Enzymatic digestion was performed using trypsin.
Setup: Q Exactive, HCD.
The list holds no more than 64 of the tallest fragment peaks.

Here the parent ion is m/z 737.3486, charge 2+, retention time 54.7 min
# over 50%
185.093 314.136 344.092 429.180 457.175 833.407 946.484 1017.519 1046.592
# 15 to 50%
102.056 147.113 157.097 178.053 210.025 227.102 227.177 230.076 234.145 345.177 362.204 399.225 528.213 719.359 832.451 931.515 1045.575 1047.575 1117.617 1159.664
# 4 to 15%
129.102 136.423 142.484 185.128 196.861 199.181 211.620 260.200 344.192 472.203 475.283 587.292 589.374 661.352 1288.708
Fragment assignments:
102.056 imm(E)
129.102 y1-H2O+
147.113 y1+
185.128 int. AL
230.076 int. ND
234.145 y2+
344.092 b3+
344.192 y3-H2O+
345.177 y3-NH3+
362.204 y3+
429.180 a4+
457.175 b4+
472.203 int. LNDE
475.283 y4+
528.213 b5+
719.359 y6+
833.407 y7+
946.484 y8+
1017.519 y9+
Plausible peptides: {"C[Pyro-carbamidomethyl]EALALNDEIQSK": 0.70}
Neutral mass: 1472.683 Da